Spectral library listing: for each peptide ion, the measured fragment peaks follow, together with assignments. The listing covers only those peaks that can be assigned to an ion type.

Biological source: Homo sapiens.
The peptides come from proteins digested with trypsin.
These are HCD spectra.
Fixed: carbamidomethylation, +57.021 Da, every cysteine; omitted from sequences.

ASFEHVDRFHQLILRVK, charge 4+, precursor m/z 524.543
* 101.071[10%] "imm(Q)"
* 110.071[14%] "imm(H)"
* 120.081[40%] "imm(F)"
* 129.102[10%] "y1-18"
* 130.086[4%] "y1-17"
* 131.081[27%] "a2"
* 147.112[8%] "y1"
* 159.076[21%] "b2"
* 207.113[20%] "internal SF-28"
* 235.106[4%] "internal SF"
* 426.786[8%] "y7-17^2"
* 435.301[5%] "y7^2"
* 485.030[10%] "y15^4"
* 506.788[9%] "y16^4"
* 515.361[22%] "y4"
* 554.328[33%] "y13^3"
* 597.344[28%] "y14^3"
* 613.793[11%] "b10^2"
* 628.453[29%] "y5"
* 646.367[64%] "y15^3"
* 675.377[100%] "y16^3"
* 677.818[8%] "b11^2"
* 712.930[16%] "y11^2"
* 741.537[14%] "y6"
* 762.460[20%] "y12^2"
* 830.992[18%] "y13^2"
* 869.591[11%] "y7"
* 895.513[13%] "y14^2"
How sure: 99%

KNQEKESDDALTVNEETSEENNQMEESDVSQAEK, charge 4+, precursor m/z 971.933
* 129.103[11%] "y1-18"
* 130.087[7%] "y1-17"
* 147.114[18%] "y1"
* 258.148[8%] "y2-18"
* 259.094[10%] "internal EE"
* 347.195[36%] "y3"
* 475.258[12%] "y4"
* 562.287[94%] "y5"
* 573.261[16%] "b10^2"
* 629.805[53%] "b11^2"
* 661.358[43%] "y6"
* 671.327[40%] "b12-18^2"
* 680.331[40%] "b12^2"
* 720.862[28%] "b13-18^2"
* 729.866[40%] "b13^2"
* 776.383[57%] "y7"
* 786.884[37%] "b14^2"
* 851.406[15%] "b15^2"
* 863.420[100%] "y8"
* 878.388[10%] "b23^3"
* 959.462[10%] "b8"
* 966.457[12%] "b17^2"
* 992.451[83%] "y9"
* 1074.485[30%] "b9"
* 1103.487[13%] "y10-18"
* 1121.513[99%] "y10"
* 1130.012[17%] "b20-18^2"
* 1139.016[14%] "b20^2"
* 1252.544[76%] "y11"
* 1258.608[10%] "b11"
How sure: 99%

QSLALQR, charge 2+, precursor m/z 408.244
* 157.135[4%] "internal LA-28"
* 158.094[3%] "y1-17"
* 175.120[18%] "y1"
* 185.130[4%] "internal LA"
* 188.104[5%] "a2"
* 198.089[19%] "b2-18"
* 199.073[4%] "b2-17"
* 216.100[4%] "b2"
* 286.153[9%] "y2-17"
* 303.180[29%] "y2"
* 311.173[6%] "b3-18"
* 312.157[19%] "b3-17"
* 329.185[2%] "b3"
* 382.212[7%] "b4-18"
* 383.195[8%] "b4-17"
* 399.238[100%] "precursor-18^2"
* 416.265[50%] "y3"
* 470.275[4%] "y4-17"
* 487.303[79%] "y4"
* 495.297[3%] "b5-18"
* 600.387[45%] "y5"
* 623.354[2%] "b6-18"
* 669.409[2%] "y6-18"
* 687.420[21%] "y6"
How sure: 99%

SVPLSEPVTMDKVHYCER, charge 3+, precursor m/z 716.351
* 159.113[38%] "a2"
* 175.119[15%] "y1"
* 183.149[56%] "internal PL-28"
* 187.108[10%] "b2"
* 201.124[8%] "internal LS"
* 211.144[33%] "internal PL"
* 298.176[14%] "internal PLS"
* 427.219[20%] "internal PLSE"
* 496.246[8%] "y7^2"
* 627.253[16%] "y4"
* 654.313[76%] "y16^3"
* 669.795[10%] "y10^2"
* 759.356[6%] "y12-17^2"
* 764.313[25%] "y5"
* 767.861[100%] "y12^2"
* 823.879[11%] "y13-17^2"
* 832.378[13%] "y13^2"
* 863.385[12%] "y6"
* 875.898[91%] "y14^2"
* 932.441[33%] "y15^2"
* 980.966[42%] "y16^2"
* 991.488[17%] "y7"
* 1106.508[9%] "y8"
* 1534.723[13%] "y12"
How sure: 99%

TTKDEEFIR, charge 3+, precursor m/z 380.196
* 84.045[84%] "imm(E-18)"
* 84.081[76%] "imm(K-17)"
* 86.097[97%] "imm(L/I)"
* 102.055[50%] "imm(E)"
* 112.087[9%] "imm(R-17)"
* 120.081[68%] "imm(F)"
* 157.097[16%] "b3-18^2"
* 175.119[85%] "y1"
* 203.102[9%] "b2"
* 212.140[8%] "internal TK-18"
* 218.137[10%] "y3^2"
* 230.150[22%] "internal TK"
* 271.177[8%] "y2-17"
* 288.203[75%] "y2"
* 345.179[9%] "internal TKD"
* 435.272[100%] "y3"
* 446.221[8%] "b4"
* 460.233[21%] "y7-17^2"
* 468.744[35%] "y7^2"
* 510.262[19%] "y8-18^2"
* 519.267[37%] "y8^2"
* 546.307[14%] "y4-18"
* 557.251[9%] "b5-18"
* 564.316[23%] "y4"
* 575.266[12%] "b5"
* 675.347[15%] "y5-18"
* 693.356[27%] "y5"
* 790.377[21%] "y6-18"
* 808.383[97%] "y6"
How sure: 99%